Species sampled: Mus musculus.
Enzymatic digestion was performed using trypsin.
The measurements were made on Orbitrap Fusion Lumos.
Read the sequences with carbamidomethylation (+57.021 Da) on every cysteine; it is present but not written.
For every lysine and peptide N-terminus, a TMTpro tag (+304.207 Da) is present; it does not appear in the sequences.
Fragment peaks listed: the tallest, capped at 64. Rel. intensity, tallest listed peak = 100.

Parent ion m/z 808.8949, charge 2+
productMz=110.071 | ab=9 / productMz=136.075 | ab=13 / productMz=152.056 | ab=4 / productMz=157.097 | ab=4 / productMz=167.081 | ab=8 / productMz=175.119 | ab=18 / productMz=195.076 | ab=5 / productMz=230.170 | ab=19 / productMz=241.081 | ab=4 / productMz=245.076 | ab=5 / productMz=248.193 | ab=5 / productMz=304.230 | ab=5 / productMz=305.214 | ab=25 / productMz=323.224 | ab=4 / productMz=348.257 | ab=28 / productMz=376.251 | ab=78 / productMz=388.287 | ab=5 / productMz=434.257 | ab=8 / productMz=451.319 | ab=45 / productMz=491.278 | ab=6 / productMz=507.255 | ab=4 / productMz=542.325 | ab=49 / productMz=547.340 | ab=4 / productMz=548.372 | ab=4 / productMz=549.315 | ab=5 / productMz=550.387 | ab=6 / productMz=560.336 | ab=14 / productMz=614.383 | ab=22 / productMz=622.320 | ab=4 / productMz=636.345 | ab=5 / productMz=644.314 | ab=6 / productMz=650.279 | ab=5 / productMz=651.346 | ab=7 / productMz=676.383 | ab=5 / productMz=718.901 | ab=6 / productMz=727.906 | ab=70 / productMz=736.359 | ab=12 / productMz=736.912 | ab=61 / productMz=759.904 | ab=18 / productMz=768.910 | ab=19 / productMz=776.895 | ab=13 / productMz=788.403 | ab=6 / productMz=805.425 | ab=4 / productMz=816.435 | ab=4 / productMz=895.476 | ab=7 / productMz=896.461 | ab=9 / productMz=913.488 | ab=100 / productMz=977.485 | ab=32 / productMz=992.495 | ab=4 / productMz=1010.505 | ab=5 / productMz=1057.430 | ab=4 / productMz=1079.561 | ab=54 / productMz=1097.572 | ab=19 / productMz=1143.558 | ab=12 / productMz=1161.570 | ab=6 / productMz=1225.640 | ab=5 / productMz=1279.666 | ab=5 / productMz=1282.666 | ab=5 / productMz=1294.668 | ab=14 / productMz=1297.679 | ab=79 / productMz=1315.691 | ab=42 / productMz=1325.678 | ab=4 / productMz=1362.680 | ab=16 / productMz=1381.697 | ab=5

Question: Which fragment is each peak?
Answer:
175.119 y1
549.315 y4
636.345 y5
977.485 y8
376.251 b1
816.435 y7-CH4SO
913.488 y8-CH4SO
1143.558 y10-H3PO4
542.325 b3-H3PO4
348.257 a1
759.904 parent-H3PO4^2+
776.895 parent-CH4SO^2+
305.214 intact tag

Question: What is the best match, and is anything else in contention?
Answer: APS[+79.9663]PPM[+15.9949]SQVFR (confidence 0.99)

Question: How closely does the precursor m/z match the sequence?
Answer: Calculated m/z: 808.8950; error: -0.1 ppm.

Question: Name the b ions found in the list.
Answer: b1.